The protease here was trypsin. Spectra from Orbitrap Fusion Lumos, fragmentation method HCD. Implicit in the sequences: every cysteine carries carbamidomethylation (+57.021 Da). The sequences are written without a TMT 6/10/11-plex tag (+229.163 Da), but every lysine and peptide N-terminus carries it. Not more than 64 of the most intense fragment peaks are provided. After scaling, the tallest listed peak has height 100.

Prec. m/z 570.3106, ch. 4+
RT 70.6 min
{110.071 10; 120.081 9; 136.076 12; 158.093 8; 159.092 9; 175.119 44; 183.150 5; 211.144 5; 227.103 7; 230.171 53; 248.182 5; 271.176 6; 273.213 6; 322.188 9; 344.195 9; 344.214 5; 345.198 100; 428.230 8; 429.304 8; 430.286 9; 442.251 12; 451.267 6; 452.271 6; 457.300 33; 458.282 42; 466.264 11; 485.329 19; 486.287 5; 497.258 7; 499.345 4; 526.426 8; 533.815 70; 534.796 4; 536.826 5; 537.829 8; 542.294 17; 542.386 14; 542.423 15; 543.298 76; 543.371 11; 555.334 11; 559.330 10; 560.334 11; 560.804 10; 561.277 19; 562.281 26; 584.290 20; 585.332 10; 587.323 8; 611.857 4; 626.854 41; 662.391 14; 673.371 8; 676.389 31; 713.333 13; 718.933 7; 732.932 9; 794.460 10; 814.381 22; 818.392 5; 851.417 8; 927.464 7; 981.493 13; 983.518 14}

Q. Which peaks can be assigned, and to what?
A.
- 175.119: y1 +R
- 497.258: y4 +ANH
- 584.290: y5 +S
- 713.333: y6 +E
- 814.381: y7 +T
- 927.464: y8 +L
- 486.287: b3 +GAQ
- 533.815: b8^2
- 626.854: b9^2 +W
- 676.389: b10^2 +V
- 732.932: b11^2 +L
- 158.093: y1-NH3
- 110.071: immonium H
- 159.092: immonium W
- 230.171: intact tag

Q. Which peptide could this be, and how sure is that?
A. GAQVLRPDWVLTESANHR (0.99)

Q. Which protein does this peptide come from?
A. chorismate mutase (Synpcc7942_1915, Q31LX4), residues 113 to 130.

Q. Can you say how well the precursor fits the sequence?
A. The mass error is -2.1 ppm, as the calculated m/z is 570.3118.

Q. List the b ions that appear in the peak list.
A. b3, b8, b9, b10 and b11.

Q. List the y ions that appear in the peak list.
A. y1, y4, y5, y6, y7 and y8.